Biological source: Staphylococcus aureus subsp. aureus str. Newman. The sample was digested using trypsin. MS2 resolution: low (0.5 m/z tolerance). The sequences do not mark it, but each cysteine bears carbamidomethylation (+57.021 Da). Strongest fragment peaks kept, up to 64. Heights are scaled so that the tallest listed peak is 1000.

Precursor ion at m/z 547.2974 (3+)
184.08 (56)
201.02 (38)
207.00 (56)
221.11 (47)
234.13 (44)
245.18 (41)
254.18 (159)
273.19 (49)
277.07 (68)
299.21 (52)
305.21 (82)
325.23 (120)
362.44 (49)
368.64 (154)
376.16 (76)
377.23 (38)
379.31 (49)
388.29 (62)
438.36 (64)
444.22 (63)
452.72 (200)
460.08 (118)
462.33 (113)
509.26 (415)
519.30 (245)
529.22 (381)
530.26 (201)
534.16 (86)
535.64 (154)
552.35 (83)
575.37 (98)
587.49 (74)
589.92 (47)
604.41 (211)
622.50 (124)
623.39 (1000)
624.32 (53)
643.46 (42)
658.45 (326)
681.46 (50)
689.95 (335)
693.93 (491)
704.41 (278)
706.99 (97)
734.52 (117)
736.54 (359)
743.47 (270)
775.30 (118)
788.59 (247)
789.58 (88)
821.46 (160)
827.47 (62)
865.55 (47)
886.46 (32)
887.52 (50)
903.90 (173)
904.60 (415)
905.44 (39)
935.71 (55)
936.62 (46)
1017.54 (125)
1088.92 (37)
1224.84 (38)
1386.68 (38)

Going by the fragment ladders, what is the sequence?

The precursor has m/z 547.2974 and charge 3+, which gives a neutral mass of 1638.870 Da.

y series, C-terminal end first, starting from the mass of water plus a proton (19.018):
y ion 254.18: +235.16 = a gap (residues unknown)
y ion 325.23: +71.05 = A
y ion 438.36: +113.13 = L/I
y ion 552.35: +113.99 = N
y ion 623.39: +71.04 = A
y ion 736.54: +113.15 = L/I
y ion 865.55: +129.01 = E
From the final y ion to the full peptide (MH+): 774.33 = a gap (residues unknown)

Take a proton (1.007) as the start and read the b series from the N-terminus:
b ion 462.33: +461.32 = a gap (residues unknown)
b ion 575.37: +113.04 = L/I
b ion 704.41: +129.04 = E
b ion 775.30: +70.89 = A
b ion 904.60: +129.30 = E
b ion 1017.54: +112.94 = L/I
b ion 1386.68: +369.14 = a gap (residues unknown)
From the last b ion up to MH+ less water: 235.19 = a gap (residues unknown)

Reading, N- to C-terminus: <gap 461.32>LEAELANLA<gap 235.16> (unresolved stretches are given as masses). L stands for leucine or isoleucine, which have the same mass.

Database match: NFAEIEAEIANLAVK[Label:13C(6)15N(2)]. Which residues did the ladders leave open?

- NFAE: calculated 461.191, observed 461.32
- VK[Label:13C(6)15N(2)]: calculated 235.178, observed 235.16
Peptide mass: 1638.871 Da (calculated).

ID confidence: 99%
Explained peaks:
y2+ 254.18
y3+ 325.23
y4+ 438.36
y5+ 552.35
y6+ 623.39
y7+ 736.54
y7++ 368.64
y8+ 865.55
y11++ 589.92
y13++ 689.95
b4+ 462.33
b5+ 575.37
b6+ 704.41
b7+ 775.30
b7++ 388.29
b8+ 904.60
b8++ 452.72
b9+ 1017.54
b9++ 509.26
b12++ 658.45
b13+ 1386.68
b13++ 693.93
b14++ 743.47
b2-NH3+ 245.18
b7-H2O++ 379.31
b8-H2O+ 886.46
b14-H2O++ 734.52
a2+ 234.13
a3+ 305.21
y6+ isotope 624.32
b8+ isotope 905.44